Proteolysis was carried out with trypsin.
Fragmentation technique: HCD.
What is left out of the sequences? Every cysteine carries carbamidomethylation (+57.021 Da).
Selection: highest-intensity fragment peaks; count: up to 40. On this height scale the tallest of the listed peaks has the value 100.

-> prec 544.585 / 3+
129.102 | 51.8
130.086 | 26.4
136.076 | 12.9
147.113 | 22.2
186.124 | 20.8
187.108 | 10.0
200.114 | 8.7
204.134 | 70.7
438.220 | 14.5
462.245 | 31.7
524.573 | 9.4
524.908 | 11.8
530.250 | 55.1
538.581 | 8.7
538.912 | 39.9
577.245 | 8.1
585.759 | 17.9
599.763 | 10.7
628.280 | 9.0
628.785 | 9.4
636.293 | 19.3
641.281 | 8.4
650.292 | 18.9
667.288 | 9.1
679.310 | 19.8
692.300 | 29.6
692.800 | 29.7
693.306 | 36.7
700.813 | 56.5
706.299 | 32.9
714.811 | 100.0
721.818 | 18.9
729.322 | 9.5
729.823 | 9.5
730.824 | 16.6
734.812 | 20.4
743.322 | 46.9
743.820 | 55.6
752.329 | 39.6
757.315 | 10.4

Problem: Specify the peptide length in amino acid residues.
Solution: Number of residues: 12.

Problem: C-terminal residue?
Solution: Lysine, symbol K.

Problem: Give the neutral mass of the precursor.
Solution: It comes to 1630.733 Da, via (m/z − 1.00728) × 3.

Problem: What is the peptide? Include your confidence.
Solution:
1) [Carbamyl]-RVYPCRYCTEGK, probability 0.99

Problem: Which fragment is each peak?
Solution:
m/z 147.113: y1
m/z 204.134: y2
m/z 757.315: y6
m/z 585.759: y9(2+)
m/z 667.288: y10(2+)
m/z 200.114: b1
m/z 462.245: b3
m/z 438.220: b6(2+)
m/z 599.763: b8(2+)
m/z 650.292: b9(2+)
m/z 714.811: b10(2+)
m/z 743.322: b11(2+)
m/z 129.102: y1-H2O
m/z 130.086: y1-NH3
m/z 186.124: y2-H2O
m/z 187.108: y2-NH3
m/z 577.245: y9-NH3(2+)
m/z 641.281: b9-H2O(2+)
m/z 706.299: b10-NH3(2+)
m/z 734.812: b11-NH3(2+)
m/z 538.581: precursor-H2O(3+)
m/z 538.912: precursor-NH3(3+)
m/z 136.076: immonium Y
m/z 743.820: b11(2+) M+1

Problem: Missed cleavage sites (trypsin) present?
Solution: Missed cleavage count: 2; located after R1 and R6.

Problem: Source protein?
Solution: Zinc finger protein 687 (ZNF687, Q8N1G0), residues 1021 to 1032.

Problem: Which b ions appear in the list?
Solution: b1, b3, b6, b8, b9, b10 and b11.

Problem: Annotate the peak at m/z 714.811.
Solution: Identity of m/z 714.811: b10(2+) - the first 10 residues (RVYPCRYCTE), charge 2+.